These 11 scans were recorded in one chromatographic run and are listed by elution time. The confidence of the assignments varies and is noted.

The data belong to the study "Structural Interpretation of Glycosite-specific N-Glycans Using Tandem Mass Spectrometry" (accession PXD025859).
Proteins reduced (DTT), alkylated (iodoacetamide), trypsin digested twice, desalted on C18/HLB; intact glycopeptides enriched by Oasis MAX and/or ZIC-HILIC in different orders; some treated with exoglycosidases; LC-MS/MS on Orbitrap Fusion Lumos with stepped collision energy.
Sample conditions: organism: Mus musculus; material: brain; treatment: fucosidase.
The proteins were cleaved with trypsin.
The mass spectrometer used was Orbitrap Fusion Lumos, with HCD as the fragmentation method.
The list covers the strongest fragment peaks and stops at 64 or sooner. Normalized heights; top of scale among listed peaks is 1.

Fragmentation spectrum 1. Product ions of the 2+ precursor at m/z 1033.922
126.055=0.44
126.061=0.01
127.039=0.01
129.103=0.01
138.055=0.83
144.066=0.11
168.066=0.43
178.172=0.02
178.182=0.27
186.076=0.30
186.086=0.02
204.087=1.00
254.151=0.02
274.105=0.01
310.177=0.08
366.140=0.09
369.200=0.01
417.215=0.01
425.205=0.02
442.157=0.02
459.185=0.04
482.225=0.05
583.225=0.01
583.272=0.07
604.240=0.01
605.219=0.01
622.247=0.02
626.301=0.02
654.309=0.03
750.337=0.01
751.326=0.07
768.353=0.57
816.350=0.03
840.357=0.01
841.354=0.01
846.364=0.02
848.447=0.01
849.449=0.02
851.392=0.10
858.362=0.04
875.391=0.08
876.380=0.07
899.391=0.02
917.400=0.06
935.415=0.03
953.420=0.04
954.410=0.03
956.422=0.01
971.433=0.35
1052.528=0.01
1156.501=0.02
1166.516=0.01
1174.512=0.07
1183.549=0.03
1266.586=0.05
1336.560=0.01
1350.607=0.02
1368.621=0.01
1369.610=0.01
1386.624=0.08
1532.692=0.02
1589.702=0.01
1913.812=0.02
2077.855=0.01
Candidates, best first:
1. N[Glycan:HexNAc4Hex3]ATGDYK (probable, 90%)
Labelled peaks: {"y1-H2O": 129.10, "HexNAc fragment": 138.06, "HexNAc fragment": 144.07, "HexNAc-2H2O": 168.07, "HexNAc-H2O": 186.08, "b2": 186.09, "HexNAc": 204.09, "internal TGD": 274.11, "y2": 310.18, "HexHexNAc": 366.14, "y3": 425.21, "b5-NH3": 442.16, "b5": 459.19, "y4": 482.23, "y5": 583.27, "b6-H2O": 604.24, "b6-NH3": 605.22, "b6": 622.25, "y6": 654.31, "Y0": 768.35, "Y1": 971.43, "Y2": 1174.51, "Y3": 1336.56}

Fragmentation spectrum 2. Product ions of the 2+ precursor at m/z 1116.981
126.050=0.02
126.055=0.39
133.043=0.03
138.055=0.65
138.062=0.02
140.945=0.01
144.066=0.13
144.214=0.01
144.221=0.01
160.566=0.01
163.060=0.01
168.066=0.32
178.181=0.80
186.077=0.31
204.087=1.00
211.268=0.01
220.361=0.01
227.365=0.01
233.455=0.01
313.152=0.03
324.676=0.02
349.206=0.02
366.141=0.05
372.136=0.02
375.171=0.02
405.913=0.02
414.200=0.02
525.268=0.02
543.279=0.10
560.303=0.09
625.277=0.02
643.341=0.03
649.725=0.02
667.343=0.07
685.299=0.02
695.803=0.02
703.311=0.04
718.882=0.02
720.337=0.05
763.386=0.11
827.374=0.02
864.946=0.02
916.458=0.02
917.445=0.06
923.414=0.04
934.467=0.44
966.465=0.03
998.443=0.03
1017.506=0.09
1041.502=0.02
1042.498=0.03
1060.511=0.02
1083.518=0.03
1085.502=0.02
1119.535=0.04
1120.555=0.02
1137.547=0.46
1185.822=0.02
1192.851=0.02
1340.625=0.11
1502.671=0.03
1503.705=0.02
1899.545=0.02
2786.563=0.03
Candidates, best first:
1. TLC[Carbamidomethyl]PN[Glycan:HexNAc4Hex3]TTK (probable, 90%)
Labelled peaks: {"imm. C(cam)": 133.04, "HexNAc fragment": 138.06, "HexNAc fragment": 144.07, "HexNAc-2H2O": 168.07, "HexNAc-H2O": 186.08, "HexNAc": 204.09, "internal PNT": 313.15, "y3": 349.21, "HexHexNAc": 366.14, "internal C[Carbamidomethyl]PN": 372.14, "b3": 375.17, "internal PNTT": 414.20, "y5-NH3": 543.28, "y5": 560.30, "y6-NH3": 703.31, "y6": 720.34, "Y0": 934.47, "Y1": 1137.55, "Y2": 1340.63, "Y3": 1502.67}

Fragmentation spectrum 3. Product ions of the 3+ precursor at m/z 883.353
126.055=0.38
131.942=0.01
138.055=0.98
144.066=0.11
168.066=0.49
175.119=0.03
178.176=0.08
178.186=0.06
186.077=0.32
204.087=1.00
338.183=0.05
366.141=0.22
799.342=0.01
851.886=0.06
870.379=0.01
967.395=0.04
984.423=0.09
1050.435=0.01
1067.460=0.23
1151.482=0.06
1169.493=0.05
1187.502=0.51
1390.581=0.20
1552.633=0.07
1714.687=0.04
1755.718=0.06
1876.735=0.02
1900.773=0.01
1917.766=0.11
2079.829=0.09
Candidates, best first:
1. N[Glycan:HexNAc5Hex4]ASNMEYR (probable, 90%)
Labelled peaks: {"HexNAc fragment": 138.06, "HexNAc fragment": 144.07, "HexNAc-2H2O": 168.07, "y1": 175.12, "HexNAc-H2O": 186.08, "HexNAc": 204.09, "y2": 338.18, "HexHexNAc": 366.14, "y6": 799.34, "y7": 870.38, "Y0": 984.42, "Y1": 1187.50, "Y2": 1390.58, "Y3": 1552.63, "Y4": 1714.69, "Y5": 1876.74}

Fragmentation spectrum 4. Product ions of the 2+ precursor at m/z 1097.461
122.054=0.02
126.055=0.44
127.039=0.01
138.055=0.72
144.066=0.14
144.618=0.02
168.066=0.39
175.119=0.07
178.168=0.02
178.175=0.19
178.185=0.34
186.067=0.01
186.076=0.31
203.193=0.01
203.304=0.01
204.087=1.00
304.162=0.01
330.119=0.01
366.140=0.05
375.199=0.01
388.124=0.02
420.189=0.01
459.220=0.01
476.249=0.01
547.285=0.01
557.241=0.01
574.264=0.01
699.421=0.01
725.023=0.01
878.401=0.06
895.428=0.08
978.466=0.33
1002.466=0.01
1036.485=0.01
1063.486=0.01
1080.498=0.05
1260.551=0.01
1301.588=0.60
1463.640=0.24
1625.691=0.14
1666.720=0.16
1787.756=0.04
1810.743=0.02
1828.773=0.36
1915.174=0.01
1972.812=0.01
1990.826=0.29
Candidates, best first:
1. SFN[Glycan:HexNAc4Hex3]ATAER (probable, 90%)
Labelled peaks: {"HexNAc fragment": 138.06, "HexNAc fragment": 144.07, "HexNAc-2H2O": 168.07, "y1": 175.12, "HexNAc-H2O": 186.08, "HexNAc": 204.09, "y2": 304.16, "HexHexNAc": 366.14, "y3": 375.20, "b4": 420.19, "y4-NH3": 459.22, "y4": 476.25, "y5": 547.29, "b6-H2O": 574.26, "Y0": 895.43, "Y2": 1301.59, "Y3": 1463.64, "Y4": 1625.69, "Y5": 1787.76}

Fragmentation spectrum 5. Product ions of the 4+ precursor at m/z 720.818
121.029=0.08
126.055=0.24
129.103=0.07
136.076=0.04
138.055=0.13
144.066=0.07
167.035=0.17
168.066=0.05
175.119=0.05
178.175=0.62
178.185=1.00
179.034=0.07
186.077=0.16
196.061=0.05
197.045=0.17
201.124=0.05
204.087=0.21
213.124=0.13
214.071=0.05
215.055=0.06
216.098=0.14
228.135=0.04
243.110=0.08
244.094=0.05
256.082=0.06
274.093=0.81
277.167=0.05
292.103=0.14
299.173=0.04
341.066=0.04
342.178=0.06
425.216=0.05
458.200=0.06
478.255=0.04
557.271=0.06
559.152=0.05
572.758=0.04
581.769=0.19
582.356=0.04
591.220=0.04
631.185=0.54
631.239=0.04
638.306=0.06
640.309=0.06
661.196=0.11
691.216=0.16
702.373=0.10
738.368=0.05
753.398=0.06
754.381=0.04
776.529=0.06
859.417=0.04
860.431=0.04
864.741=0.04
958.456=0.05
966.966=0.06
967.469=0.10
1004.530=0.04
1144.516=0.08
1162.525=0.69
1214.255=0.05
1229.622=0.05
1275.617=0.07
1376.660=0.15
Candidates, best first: unassigned

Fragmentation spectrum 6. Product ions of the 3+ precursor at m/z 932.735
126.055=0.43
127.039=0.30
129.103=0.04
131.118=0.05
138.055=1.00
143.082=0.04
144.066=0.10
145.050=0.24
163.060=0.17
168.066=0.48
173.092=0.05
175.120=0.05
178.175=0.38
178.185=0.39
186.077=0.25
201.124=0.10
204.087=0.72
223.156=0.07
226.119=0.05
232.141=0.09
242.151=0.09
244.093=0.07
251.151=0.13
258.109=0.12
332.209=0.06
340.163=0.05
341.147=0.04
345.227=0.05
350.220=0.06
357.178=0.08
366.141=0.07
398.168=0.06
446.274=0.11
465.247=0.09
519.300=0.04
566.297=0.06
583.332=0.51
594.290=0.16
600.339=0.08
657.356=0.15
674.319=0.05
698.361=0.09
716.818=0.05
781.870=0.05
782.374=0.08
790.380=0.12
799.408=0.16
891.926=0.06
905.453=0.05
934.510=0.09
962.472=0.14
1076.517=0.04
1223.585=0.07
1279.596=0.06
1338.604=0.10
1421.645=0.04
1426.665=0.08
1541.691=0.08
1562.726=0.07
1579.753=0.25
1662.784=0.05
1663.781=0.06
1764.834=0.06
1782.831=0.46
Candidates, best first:
1. IQDFN[Glycan:HexNAc2Hex5]YTDHTLGR (probable, 90%)
Labelled peaks: {"HexNAc fragment": 138.06, "HexNAc fragment": 144.07, "HexNAc-2H2O": 168.07, "y1": 175.12, "HexNAc-H2O": 186.08, "HexNAc": 204.09, "y2": 232.14, "b2": 242.15, "internal QD": 244.09, "y3": 345.23, "b3": 357.18, "HexHexNAc": 366.14, "y4": 446.27, "y5": 583.33, "y6": 698.36, "Y0++": 790.38, "y7": 799.41, "Y1++": 891.93, "y8": 962.47, "y9": 1076.52, "y10": 1223.59, "y11": 1338.60, "Y0": 1579.75, "Y1": 1782.83}

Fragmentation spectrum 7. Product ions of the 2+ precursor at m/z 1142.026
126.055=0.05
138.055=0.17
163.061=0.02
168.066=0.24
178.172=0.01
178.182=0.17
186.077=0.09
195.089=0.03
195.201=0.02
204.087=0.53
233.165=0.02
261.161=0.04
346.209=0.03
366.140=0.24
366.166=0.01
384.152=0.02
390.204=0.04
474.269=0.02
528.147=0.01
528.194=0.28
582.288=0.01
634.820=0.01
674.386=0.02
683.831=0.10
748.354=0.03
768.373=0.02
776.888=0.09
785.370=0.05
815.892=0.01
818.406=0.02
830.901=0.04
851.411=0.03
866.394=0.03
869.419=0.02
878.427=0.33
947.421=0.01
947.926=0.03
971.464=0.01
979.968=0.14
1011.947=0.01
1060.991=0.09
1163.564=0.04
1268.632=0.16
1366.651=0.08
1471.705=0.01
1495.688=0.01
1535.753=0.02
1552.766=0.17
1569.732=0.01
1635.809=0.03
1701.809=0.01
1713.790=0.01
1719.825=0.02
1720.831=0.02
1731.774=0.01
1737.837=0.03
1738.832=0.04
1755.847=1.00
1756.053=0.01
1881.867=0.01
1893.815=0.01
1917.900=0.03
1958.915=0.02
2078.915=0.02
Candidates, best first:
1. FLEPYN[Glycan:HexNAc2Hex2]DSIQAQK (probable, 90%)
Labelled peaks: {"HexNAc fragment": 138.06, "HexNAc-2H2O": 168.07, "HexNAc-H2O": 186.08, "HexNAc": 204.09, "a2": 233.17, "b2": 261.16, "y3": 346.21, "HexHexNAc": 366.14, "b3": 390.20, "y4": 474.27, "Hex2HexNAc": 528.19, "y10++": 582.29, "y6": 674.39, "Y0++": 776.89, "Y1++": 878.43, "Y2++": 979.97, "Y3++": 1060.99, "y10": 1163.56, "Y0": 1552.77, "Y1": 1755.85, "Y2": 1958.92}

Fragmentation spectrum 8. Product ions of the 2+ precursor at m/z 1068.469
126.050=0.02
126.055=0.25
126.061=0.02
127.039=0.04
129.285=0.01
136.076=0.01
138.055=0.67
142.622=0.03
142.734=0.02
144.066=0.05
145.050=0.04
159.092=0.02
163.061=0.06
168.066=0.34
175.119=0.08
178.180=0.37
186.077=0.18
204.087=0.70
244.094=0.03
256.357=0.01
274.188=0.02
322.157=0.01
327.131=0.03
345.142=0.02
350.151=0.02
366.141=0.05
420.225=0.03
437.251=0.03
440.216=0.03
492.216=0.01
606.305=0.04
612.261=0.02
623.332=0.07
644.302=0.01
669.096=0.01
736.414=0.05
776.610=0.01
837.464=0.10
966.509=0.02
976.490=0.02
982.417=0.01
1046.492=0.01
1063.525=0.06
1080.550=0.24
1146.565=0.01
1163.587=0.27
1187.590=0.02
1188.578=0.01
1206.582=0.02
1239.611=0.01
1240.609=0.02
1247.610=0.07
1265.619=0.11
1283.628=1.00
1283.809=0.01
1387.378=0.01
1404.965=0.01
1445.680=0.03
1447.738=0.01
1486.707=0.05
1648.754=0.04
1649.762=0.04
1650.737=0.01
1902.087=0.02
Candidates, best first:
1. N[Glycan:HexNAc2Hex4]ETIWYVR with an M+1 precursor (probable, 90%)
Labelled peaks: {"imm. Y": 136.08, "HexNAc fragment": 138.06, "HexNAc fragment": 144.07, "imm. W": 159.09, "HexNAc-2H2O": 168.07, "y1": 175.12, "HexNAc-H2O": 186.08, "HexNAc": 204.09, "b2": 244.09, "y2": 274.19, "internal WY-CO": 322.16, "b3-H2O": 327.13, "b3": 345.14, "internal WY": 350.15, "HexHexNAc": 366.14, "y3-NH3": 420.23, "y3": 437.25, "b4-H2O": 440.22, "y4-NH3": 606.31, "y4": 623.33, "b5": 644.30, "y5": 736.41, "y6": 837.46, "y7": 966.51, "Y0": 1080.55, "Y1": 1283.63, "Y2": 1486.71, "Y3": 1648.75, "Y3 13C": 1649.76}

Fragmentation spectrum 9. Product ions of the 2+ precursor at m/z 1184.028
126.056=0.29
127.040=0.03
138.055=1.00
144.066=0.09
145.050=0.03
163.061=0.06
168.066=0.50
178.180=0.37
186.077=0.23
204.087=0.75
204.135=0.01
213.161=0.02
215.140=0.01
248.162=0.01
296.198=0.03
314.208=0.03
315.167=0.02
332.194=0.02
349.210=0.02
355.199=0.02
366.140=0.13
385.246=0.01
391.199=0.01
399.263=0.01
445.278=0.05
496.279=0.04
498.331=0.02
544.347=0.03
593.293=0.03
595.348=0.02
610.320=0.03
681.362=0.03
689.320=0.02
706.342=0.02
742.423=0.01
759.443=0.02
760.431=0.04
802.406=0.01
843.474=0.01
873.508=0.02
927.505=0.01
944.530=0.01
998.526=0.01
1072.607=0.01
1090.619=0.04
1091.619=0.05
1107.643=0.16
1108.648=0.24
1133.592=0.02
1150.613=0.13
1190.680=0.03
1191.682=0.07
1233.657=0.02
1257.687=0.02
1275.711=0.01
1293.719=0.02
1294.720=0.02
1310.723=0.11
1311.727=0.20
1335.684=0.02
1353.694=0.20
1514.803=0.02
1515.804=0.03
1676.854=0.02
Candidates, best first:
1. YN[Glycan:HexNAc2Hex5]LSEVLQGK (probable, 90%)
Labelled peaks: {"HexNAc fragment": 138.06, "HexNAc fragment": 144.07, "HexNAc-2H2O": 168.07, "HexNAc-H2O": 186.08, "HexNAc": 204.09, "y2": 204.14, "internal VL": 213.16, "y3-NH3": 315.17, "y3": 332.19, "HexHexNAc": 366.14, "b3": 391.20, "y4": 445.28, "y5": 544.35, "b6-NH3": 689.32, "b6": 706.34, "b7-NH3": 802.41, "y8": 873.51, "Y0": 1150.61, "Y1": 1353.69}

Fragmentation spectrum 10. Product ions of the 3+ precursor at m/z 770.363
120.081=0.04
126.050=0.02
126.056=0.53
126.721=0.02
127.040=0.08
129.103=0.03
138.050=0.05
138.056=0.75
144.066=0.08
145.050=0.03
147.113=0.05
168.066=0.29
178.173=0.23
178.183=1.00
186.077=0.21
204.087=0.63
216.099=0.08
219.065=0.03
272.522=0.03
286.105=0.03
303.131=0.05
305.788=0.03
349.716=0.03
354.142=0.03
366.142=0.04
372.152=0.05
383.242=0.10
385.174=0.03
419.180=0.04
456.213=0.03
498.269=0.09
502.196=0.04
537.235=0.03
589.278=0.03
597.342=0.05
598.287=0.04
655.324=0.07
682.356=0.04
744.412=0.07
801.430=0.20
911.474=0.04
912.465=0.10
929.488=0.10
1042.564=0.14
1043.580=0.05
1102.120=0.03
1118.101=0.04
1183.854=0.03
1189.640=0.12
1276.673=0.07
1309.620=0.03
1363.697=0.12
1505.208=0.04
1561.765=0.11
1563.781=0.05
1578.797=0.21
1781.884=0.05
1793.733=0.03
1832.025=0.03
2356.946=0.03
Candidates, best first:
1. TNSSFIQGFVDHVK plus an N-glycan near 730 Da; its composition is open (probable, 90%)
Labelled peaks: {"imm. F": 120.08, "y1-H2O": 129.10, "HexNAc fragment": 138.06, "HexNAc fragment": 144.07, "y1": 147.11, "HexNAc-2H2O": 168.07, "HexNAc-H2O": 186.08, "HexNAc": 204.09, "b2": 216.10, "b3-NH3": 286.11, "b3": 303.13, "HexHexNAc": 366.14, "b4-H2O": 372.15, "y3": 383.24, "y4": 498.27, "b5": 537.24, "y5": 597.34, "y12++": 682.36, "y6": 744.41, "y7": 801.43, "y8-H2O": 911.47, "y8-NH3": 912.47, "y8": 929.49, "y9": 1042.56, "y10": 1189.64, "y11": 1276.67, "y12": 1363.70, "Y0": 1578.80, "Y1": 1781.88}

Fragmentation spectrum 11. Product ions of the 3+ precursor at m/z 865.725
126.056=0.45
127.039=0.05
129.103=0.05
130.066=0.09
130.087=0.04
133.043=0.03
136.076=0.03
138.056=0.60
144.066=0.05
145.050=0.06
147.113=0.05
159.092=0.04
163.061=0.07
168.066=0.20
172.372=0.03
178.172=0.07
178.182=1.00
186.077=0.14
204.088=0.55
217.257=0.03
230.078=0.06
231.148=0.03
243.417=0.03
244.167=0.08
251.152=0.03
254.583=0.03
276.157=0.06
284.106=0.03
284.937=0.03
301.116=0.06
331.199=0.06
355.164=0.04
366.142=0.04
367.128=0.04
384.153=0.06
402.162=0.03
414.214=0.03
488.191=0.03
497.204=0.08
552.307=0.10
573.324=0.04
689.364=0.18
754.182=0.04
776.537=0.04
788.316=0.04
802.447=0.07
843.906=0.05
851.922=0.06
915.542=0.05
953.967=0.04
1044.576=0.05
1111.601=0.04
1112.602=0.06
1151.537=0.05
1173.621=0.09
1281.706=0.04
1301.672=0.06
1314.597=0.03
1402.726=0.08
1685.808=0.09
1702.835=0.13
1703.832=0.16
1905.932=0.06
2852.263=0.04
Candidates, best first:
1. DN[Glycan:HexNAc2Hex3]ATQEEILHYLEK (probable, 90%)
Labelled peaks: {"y1-H2O": 129.10, "y2-NH3++": 130.07, "y1-NH3": 130.09, "imm. Y": 136.08, "HexNAc fragment": 138.06, "HexNAc fragment": 144.07, "y1": 147.11, "HexNAc-2H2O": 168.07, "HexNAc-H2O": 186.08, "HexNAc": 204.09, "b2": 230.08, "internal LH": 251.15, "y2": 276.16, "b3": 301.12, "HexHexNAc": 366.14, "b4-H2O": 384.15, "b4": 402.16, "internal LHY": 414.21, "y4": 552.31, "y5": 689.36, "b7": 788.32, "y6": 802.45, "Y0++": 851.92, "y7": 915.54, "y8": 1044.58, "b10": 1151.54, "y9": 1173.62, "y10": 1301.67, "b11": 1314.60, "y11": 1402.73, "Y0": 1702.84, "Y0 13C": 1703.83, "Y1": 1905.93}